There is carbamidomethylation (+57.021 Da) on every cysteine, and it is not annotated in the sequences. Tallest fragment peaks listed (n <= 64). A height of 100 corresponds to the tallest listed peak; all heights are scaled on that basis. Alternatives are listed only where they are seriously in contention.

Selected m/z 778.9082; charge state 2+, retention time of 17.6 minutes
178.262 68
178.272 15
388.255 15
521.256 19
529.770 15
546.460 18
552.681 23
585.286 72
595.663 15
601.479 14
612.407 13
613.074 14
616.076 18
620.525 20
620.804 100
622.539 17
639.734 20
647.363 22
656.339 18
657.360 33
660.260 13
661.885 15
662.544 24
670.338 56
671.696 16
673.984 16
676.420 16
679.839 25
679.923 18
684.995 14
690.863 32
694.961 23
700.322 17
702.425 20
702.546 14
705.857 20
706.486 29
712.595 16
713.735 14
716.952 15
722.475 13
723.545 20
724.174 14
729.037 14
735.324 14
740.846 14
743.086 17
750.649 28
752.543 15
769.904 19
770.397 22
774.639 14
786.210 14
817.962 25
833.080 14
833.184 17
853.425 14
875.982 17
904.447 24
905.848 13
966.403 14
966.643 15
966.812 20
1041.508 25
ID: RGSNTTSSLHQAVAK, probability 90%
Modified residues: none | Molecular formula: C63H109N23O23 | Monoisotopic mass: 1555.8067 Da | Precursor error: -3.1 ppm | Explained intensity: 27% | Bonds covered: 6 of 14 | Protein: Cytochrome b-c1 complex subunit 2, mitochondrial (UQCRC2, A0A096NHA5)
Annotation: 620.80 [b12++], 585.29 [b11++], 670.34 [b13++], 1041.51 [b10], 904.45 [b9], 770.40 [p-NH3++], 705.86 [b14++], 521.26 [b10++], 769.90 [p-H2O++], 388.26 [y4]

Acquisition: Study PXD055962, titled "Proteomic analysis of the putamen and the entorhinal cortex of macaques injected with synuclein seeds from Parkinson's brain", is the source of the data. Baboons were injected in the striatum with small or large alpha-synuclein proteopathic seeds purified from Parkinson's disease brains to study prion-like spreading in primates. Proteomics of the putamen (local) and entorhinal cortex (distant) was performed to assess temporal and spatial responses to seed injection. Recorded for this sample: organism: Papio (baboon). The proteins had been digested by trypsin. Instrument: Orbitrap Fusion Lumos (fragmentation by HCD).